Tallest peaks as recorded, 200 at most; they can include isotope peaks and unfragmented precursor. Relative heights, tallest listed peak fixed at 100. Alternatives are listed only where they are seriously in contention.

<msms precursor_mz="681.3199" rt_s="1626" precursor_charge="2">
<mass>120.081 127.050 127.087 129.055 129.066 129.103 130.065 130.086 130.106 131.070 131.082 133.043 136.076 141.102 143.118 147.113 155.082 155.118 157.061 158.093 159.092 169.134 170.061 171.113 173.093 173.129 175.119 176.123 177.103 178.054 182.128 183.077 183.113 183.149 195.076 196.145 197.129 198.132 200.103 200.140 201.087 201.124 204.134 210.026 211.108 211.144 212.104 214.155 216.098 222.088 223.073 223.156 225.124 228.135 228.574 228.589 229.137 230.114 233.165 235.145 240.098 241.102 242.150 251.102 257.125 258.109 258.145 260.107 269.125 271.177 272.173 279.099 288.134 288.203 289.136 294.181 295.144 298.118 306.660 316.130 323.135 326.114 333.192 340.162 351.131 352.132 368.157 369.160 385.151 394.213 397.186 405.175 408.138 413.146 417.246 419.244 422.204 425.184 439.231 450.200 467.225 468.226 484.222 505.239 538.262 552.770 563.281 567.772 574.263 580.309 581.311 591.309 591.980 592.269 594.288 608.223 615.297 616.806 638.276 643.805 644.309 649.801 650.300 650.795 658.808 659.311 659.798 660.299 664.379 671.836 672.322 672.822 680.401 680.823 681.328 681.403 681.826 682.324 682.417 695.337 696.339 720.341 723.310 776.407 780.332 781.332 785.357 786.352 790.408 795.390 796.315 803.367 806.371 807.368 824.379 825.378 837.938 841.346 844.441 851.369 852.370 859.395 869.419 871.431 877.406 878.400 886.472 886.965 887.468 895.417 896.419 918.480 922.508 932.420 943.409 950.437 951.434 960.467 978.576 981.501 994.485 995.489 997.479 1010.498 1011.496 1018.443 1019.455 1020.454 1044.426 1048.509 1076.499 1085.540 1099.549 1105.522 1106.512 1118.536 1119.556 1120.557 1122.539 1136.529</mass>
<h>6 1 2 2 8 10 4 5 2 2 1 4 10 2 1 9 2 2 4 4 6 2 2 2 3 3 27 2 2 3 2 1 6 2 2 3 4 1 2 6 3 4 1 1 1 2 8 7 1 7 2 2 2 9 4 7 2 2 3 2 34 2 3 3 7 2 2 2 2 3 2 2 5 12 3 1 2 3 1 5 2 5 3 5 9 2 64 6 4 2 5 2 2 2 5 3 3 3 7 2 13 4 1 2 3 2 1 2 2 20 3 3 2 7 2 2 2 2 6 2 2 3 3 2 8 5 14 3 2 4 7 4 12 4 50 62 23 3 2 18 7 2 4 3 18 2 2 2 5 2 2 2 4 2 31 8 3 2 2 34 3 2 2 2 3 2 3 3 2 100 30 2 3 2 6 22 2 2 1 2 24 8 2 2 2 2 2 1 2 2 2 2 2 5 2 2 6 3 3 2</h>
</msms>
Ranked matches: {"[Gln->pyro-Glu]-QQQVAEDYELR": 0.99}
PTMs: cyclisation to pyroglutamate on the N-terminus | Molecular formula: C58H88N16O22 | Calculated mass: 1360.6259 Da | Share of listed intensity explained: 47% | Bonds covered: 9 of 10 | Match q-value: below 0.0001 | From protein: Centrobin (CNTROB, Q8N137) | Protein positions: 514-524 | Protein's organism: Homo sapiens | Measured neutral mass: 1360.625 Da | Order not shown by the fragments: Q1-Q2
Assignments: 175.119 y1, 288.203 y2, 417.246 y3, 580.309 y4, 695.337 y5, 824.379 y6, 895.417 y7, 994.485 y8, 1122.539 y9, 240.098 b2, 368.157 b3, 467.225 b4, 538.262 b5, 158.093 y1-NH3, 271.177 y2-NH3, 563.281 y4-NH3, 806.371 y6-H2O, 877.406 y7-H2O, 1105.522 y9-NH3, 552.770 y9-H2O++, 222.088 b2-H2O, 223.073 b2-NH3, 351.131 b3-NH3, 450.200 b4-NH3, 212.104 a2, 340.162 a3, 439.231 a4, 672.322 parent-H2O++, 143.118 internal VA-CO, 171.113 internal VA, 173.093 internal AE-CO, 183.077 internal AE-H2O, 200.140 internal QV-CO, 201.087 internal AE, 228.135 internal QV, 251.102 internal DY-CO, 257.125 internal QQ, 279.099 internal DY, 408.138 internal EDY, 136.076 imm(Y), 176.123 y1 isotope, 229.137 internal QV isotope, 241.102 b2 isotope, 352.132 b3-NH3 isotope, 369.160 b3 isotope, 468.226 b4 isotope, 581.311 y4 isotope, 672.822 parent-H2O++ isotope, 696.339 y5 isotope, 807.368 y6-H2O isotope, 825.378 y6 isotope, 896.419 y7 isotope, 995.489 y8 isotope

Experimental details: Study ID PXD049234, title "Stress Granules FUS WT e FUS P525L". Sample: Homo sapiens. Sample conditions: material: stress granule immunoprecipitate; genotype: FUS wild type; treatment: anti-GFP pull-down (GFP-G3BP1); stress: sodium arsenite 0.5 mM. Digestion enzyme: trypsin. Spectra were recorded on Orbitrap Exploris 480 using HCD fragmentation.